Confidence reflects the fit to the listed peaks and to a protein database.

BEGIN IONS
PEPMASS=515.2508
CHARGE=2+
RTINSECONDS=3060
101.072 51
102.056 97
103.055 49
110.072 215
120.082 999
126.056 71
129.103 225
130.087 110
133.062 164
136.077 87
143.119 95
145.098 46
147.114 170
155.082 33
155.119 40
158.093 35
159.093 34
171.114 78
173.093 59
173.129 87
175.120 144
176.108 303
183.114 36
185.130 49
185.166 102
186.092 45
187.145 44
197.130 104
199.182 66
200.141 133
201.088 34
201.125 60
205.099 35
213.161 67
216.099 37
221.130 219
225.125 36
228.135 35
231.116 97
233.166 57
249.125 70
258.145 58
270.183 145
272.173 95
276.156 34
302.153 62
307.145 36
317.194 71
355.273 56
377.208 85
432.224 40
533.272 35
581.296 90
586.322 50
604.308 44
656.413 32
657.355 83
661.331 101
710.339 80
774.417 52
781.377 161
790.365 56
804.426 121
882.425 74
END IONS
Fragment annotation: imm F at 120.082; y1-H2O at 129.103; a2 at 221.130; y1 at 147.114; y7 at 781.377; y1-NH3 at 130.087; imm E at 102.056; b2-H2O at 231.116; y5 at 581.296; y3 at 377.208; y6 at 710.339; y8 at 882.425; b2 at 249.125; b3-H2O at 302.153; y2-H2O at 258.145; y2 at 276.156
Peptide matches:
1) FTAEGFTEK (0.99)
Mods: none | Chemical formula: C47H68N10O16 | Theoretical neutral mass: 1028.4815 Da | Precursor error: +5.4 ppm | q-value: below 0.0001 | Protein: Nucleolar GTP-binding protein 1 (NOG1, A0A1D8PKD3) | Position in protein: 52-60 | Protein's organism: Candida albicans | Neutral mass: 1028.487 Da

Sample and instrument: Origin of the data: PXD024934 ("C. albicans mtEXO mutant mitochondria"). Sample organism: Candida albicans. Conditions of this sample: material: isolated mitochondria; extract: FASP trypsin digest. Proteins were subjected to digestion with trypsin. These are HCD spectra acquired on LTQ Orbitrap Elite.